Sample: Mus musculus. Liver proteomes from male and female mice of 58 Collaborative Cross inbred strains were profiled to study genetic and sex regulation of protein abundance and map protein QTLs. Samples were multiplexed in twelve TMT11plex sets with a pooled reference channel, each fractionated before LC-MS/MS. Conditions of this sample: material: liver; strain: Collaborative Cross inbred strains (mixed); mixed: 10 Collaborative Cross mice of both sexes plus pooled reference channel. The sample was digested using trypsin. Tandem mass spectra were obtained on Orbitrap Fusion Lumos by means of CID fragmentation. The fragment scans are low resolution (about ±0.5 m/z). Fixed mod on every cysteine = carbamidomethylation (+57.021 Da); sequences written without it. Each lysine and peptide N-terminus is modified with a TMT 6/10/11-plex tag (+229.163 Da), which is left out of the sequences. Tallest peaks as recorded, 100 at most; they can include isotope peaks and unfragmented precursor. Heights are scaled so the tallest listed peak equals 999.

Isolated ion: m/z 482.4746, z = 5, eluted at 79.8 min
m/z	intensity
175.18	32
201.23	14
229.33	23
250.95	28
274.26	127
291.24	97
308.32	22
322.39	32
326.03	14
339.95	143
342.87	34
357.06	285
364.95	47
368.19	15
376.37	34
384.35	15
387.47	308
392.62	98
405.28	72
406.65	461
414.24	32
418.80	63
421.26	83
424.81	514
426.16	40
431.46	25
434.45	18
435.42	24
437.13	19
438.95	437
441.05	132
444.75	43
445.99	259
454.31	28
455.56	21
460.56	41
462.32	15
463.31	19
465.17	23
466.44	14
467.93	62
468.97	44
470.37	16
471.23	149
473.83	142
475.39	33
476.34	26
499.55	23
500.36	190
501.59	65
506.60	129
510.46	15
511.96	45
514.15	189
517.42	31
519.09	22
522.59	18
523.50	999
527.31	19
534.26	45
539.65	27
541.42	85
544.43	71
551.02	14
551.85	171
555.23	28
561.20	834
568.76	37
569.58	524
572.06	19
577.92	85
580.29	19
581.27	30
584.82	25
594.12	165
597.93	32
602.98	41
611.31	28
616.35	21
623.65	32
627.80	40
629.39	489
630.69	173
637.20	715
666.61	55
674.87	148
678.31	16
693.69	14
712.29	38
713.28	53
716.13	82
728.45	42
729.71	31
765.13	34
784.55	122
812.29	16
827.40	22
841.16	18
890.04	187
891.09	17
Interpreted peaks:
175.18 y1 +R
274.26 y2 +V
387.47 y3 +L
500.36 y4 +L
629.39 y5 +E
728.45 y6 +V
421.26 y7++ +I
424.81 y11+++
765.13 y14++ +AAD
577.92 y16+++ +MA
541.42 b3 +TPL
339.95 b4++ +H
441.05 b6++ +MA
569.58 b9++ +AAD
716.13 b12++ +GHV
784.55 b13++ +H
561.20 b14+++ +I
594.12 b15+++ +V
674.87 b17+++ +EL
523.50 b13+++ or b3-H2O
Top hit: TPLHMAAADGHVHIVELLVR
Assignment confidence: confident
Mods: only the fixed ones
Formula: C105[13C]4H179N30[15N]O28S
Monoisotopic mass: 2407.3361 Da
Cleavages seen: 12 of 19
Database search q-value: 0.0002
From protein: GA-binding protein subunit beta-2 (Gabpb2, P81069)
Taxon: Mus musculus
Stretches of unproven order: T1-L3, M5-A6, A7-D9, G10-V12